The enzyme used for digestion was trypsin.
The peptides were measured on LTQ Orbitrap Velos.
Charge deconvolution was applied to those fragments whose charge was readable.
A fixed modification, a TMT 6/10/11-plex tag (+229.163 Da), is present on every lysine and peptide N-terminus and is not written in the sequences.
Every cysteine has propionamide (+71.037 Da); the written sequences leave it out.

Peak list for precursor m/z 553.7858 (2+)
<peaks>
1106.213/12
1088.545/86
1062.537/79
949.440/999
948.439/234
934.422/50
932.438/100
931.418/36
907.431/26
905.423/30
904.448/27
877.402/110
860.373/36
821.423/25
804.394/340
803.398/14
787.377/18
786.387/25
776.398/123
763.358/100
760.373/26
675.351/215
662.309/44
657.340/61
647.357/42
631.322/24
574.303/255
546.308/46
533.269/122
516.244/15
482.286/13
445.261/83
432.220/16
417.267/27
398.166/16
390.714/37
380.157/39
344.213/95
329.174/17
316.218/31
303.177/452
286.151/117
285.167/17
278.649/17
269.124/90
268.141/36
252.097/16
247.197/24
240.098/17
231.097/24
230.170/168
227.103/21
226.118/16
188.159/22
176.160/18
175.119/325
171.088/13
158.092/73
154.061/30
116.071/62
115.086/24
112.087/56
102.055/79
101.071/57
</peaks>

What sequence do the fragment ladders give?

The precursor's neutral mass is 1105.557 Da, given m/z 553.7858 and charge 2+.

Take water plus a proton (19.018) as the start and read the y series from the C-terminus:
y1 175.119: +156.101 = R
y2 303.177: +128.058 = Q
y3 432.220: +129.043 = E
y4 533.269: +101.049 = T
y5 662.309: +129.040 = E
y6 763.358: +101.049 = T
The gap from the last y ion to the whole peptide (MH+) is 343.21, which corresponds to N with the terminal +229.16

The b series is read from the N-terminus and starts from a proton (1.007):
b1 344.213: +343.206 = N with the terminal +229.16
b2 445.261: +101.048 = T
b3 574.303: +129.042 = E
b4 675.351: +101.048 = T
b5 804.394: +129.043 = E
Going from the last b ion to the whole peptide (MH+ minus water): 284.16 = a gap that fits Q + R (order open)

Result: NTETEQR, 1105.557 Da (calculated).

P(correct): 0.99
Fragment annotation: 175.119 y1; 303.177 y2; 432.220 y3; 533.269 y4; 662.309 y5; 763.358 y6; 344.213 b1; 445.261 b2; 574.303 b3; 675.351 b4; 804.394 b5; 158.092 y1-NH3; 285.167 y2-H2O; 286.151 y2-NH3; 516.244 y4-NH3; 657.340 b4-H2O; 786.387 b5-H2O; 316.218 a1; 417.267 a2; 546.308 a3; 647.357 a4; 776.398 a5; 231.097 int(TE); 101.071 immonium Q; 102.055 immonium E; 112.087 immonium R-NH3; 230.170 cleaved tag